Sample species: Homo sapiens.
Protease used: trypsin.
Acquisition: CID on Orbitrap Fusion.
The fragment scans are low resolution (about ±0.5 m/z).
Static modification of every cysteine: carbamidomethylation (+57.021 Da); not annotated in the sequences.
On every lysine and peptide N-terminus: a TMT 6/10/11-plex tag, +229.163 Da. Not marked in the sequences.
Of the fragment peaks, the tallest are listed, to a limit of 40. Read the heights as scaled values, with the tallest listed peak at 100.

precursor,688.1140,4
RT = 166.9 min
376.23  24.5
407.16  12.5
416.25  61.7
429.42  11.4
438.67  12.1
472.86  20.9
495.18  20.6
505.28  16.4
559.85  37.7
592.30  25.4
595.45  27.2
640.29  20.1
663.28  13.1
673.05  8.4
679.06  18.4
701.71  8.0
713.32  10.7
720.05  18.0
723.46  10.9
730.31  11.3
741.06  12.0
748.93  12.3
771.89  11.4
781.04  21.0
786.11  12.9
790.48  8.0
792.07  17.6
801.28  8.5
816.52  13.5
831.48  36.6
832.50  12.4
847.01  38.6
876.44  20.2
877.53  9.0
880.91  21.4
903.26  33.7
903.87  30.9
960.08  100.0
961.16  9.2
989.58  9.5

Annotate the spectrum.
y_1 = 376.23; y_6++ = 416.25; y_7++ = 472.86; y_2 = 505.28; b_8++ = 559.85; y_3 = 592.30; y_4 = 663.28; y_11++ = 723.46; y_12++ = 781.04; b_12++ = 790.48; y_13++ = 816.52; y_6 = 831.48; y_6 M+1 = 832.50; b_13++ = 847.01; b_6 = 876.44; b_6 M+1 = 877.53; y_14++ = 880.91; b_14++ = 903.26; b_15++ = 960.08; b_7 = 989.58

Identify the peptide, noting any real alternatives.
PYEGSILEADCDILIPAASEK, probability 99%

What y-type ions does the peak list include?
y1, y2, y3, y4, y6, y7, y11, y12, y13 and y14.